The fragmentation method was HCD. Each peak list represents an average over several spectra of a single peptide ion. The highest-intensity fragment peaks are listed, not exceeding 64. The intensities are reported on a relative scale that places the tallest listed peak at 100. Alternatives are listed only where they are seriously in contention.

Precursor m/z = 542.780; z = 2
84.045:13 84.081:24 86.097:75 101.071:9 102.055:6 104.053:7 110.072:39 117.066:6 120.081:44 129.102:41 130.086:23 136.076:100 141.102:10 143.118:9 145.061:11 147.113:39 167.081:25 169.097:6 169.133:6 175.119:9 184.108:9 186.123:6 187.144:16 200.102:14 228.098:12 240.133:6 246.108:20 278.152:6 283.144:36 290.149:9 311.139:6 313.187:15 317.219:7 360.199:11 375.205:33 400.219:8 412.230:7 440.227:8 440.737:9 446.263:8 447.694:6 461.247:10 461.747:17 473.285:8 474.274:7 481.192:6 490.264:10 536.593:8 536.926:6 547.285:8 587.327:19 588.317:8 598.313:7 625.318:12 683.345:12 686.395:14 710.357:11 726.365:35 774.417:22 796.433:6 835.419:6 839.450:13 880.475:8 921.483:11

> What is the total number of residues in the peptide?
A total of 10 residues.

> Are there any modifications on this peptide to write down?
Yes. On the peptide: oxidation on Y6.

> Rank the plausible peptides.
SGTLTY(+15.99)EAVK 0.99

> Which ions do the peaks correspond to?
147.113	y1+
317.219	y3+
446.263	y4+
625.318	y5+
726.365	y6+
839.450	y7+
145.061	b2+
246.108	b3+
129.102	y1-H2O+
130.086	y1-NH3+
461.747	y8-H2O++
228.098	b3-H2O+
117.066	a2+
481.192	int. TY(+15.99)EA
84.045	immonium E-H2O
84.081	immonium K-NH3
86.097	immonium L/I
102.055	immonium E
136.076	immonium Y